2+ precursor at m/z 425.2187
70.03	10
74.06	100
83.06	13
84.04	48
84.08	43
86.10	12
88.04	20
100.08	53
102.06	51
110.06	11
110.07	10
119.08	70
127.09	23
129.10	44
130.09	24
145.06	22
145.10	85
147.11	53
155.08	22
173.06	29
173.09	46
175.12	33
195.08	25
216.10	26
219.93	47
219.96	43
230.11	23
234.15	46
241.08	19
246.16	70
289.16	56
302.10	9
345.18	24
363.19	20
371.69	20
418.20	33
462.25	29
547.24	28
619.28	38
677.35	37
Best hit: ATSQVESK
P(correct): 0.99
Next best: nothing close
PTMs: none; Theoretical neutral mass: 848.4240 Da; Share of listed intensity explained: 47%; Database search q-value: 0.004; Source protein: 3-dehydrosphinganine reductase (Kdsr, Q9VBU5); Species: Drosophila melanogaster; Observed mass: 848.423 Da
Fragment matches:
70.03	10 [?]
74.06	100 [imm(T)]
83.06	13 [?]
84.04	48 [imm(E-H2O)]
84.08	43 [imm(K-NH3)]
86.10	12 [?]
88.04	20 [?]
100.08	53 [?]
102.06	51 [imm(E)]
110.06	11 [?]
110.07	10 [?]
119.08	70 [?]
127.09	23 [?]
129.10	44 [y1-H2O]
130.09	24 [y1-NH3]
145.06	22 [?]
145.10	85 [a2]
147.11	53 [y1]
155.08	22 [b2-H2O]
173.06	29 [?]
173.09	46 [b2]
175.12	33 [?]
195.08	25 [?]
216.10	26 [?]
219.93	47 [?]
219.96	43 [?]
230.11	23 [?]
234.15	46 [y2]
241.08	19 [?]
246.16	70 [?]
289.16	56 [?]
302.10	9 [?]
345.18	24 [y3-H2O]
363.19	20 [y3]
371.69	20 [?]
418.20	33 [?]
462.25	29 [y4]
547.24	28 [?]
619.28	38 [?]
677.35	37 [y6]

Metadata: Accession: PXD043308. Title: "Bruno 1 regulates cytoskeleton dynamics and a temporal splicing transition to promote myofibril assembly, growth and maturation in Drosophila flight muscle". Organism(s): Drosophila melanogaster. Proteolysis was carried out with trypsin. The mass spectrometer used was Q Exactive HF, with HCD as the fragmentation method.